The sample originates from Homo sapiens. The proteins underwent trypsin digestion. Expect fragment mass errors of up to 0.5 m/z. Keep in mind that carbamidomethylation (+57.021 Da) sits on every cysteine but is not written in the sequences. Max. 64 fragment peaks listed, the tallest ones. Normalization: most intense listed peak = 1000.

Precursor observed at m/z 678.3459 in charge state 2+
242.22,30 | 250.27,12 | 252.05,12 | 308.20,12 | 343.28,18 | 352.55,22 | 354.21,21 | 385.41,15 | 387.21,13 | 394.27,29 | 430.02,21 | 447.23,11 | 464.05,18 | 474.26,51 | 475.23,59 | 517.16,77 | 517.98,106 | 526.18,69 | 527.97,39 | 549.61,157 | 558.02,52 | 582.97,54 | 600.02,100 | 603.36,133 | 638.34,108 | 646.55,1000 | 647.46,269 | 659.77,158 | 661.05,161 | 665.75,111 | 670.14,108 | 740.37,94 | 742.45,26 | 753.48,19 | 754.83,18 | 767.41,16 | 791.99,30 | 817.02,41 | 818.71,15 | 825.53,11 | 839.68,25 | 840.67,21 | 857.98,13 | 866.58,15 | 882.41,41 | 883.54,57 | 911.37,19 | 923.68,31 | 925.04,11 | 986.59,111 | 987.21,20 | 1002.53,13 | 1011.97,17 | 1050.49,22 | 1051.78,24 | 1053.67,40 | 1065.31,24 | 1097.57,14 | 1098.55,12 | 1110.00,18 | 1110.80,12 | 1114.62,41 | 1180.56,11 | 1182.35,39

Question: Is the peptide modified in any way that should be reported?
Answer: Affirmative: oxidation on M4.

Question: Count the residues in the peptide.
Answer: It contains 11 residues.

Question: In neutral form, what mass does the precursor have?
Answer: Neutral mass = 2 × (m/z − 1.00728) = 1354.677 Da.

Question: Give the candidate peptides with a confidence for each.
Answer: LKQM[Oxidation]VHEGNQR (very high, 99%)

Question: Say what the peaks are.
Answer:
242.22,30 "b2" | 250.27,12 "?" | 252.05,12 "?" | 308.20,12 "?" | 343.28,18 "?" | 352.55,22 "?" | 354.21,21 "?" | 385.41,15 "?" | 387.21,13 "?" | 394.27,29 "?" | 430.02,21 "?" | 447.23,11 "?" | 464.05,18 "?" | 474.26,51 "y4" | 475.23,59 "?" | 517.16,77 "b4" | 517.98,106 "?" | 526.18,69 "?" | 527.97,39 "?" | 549.61,157 "?" | 558.02,52 "y9 2+" | 582.97,54 "?" | 600.02,100 "?" | 603.36,133 "y5" | 638.34,108 "?" | 646.55,1000 "?" | 647.46,269 "?" | 659.77,158 "?" | 661.05,161 "?" | 665.75,111 "?" | 670.14,108 "?" | 740.37,94 "y6" | 742.45,26 "?" | 753.48,19 "?" | 754.83,18 "?" | 767.41,16 "?" | 791.99,30 "?" | 817.02,41 "?" | 818.71,15 "?" | 825.53,11 "?" | 839.68,25 "?" | 840.67,21 "?" | 857.98,13 "?" | 866.58,15 "?" | 882.41,41 "b7" | 883.54,57 "?" | 911.37,19 "?" | 923.68,31 "?" | 925.04,11 "?" | 986.59,111 "y8" | 987.21,20 "?" | 1002.53,13 "?" | 1011.97,17 "?" | 1050.49,22 "?" | 1051.78,24 "?" | 1053.67,40 "b9" | 1065.31,24 "?" | 1097.57,14 "?" | 1098.55,12 "?" | 1110.00,18 "?" | 1110.80,12 "?" | 1114.62,41 "y9" | 1180.56,11 "?" | 1182.35,39 "?"

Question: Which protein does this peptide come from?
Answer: Nesprin-1 (SYNE1, Q8NF91), residues 8078 to 8088; it is shared, with other genes numbering 1.

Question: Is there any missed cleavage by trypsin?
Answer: n = 1; after K2.

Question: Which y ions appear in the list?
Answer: y4, y5, y6, y8 and y9.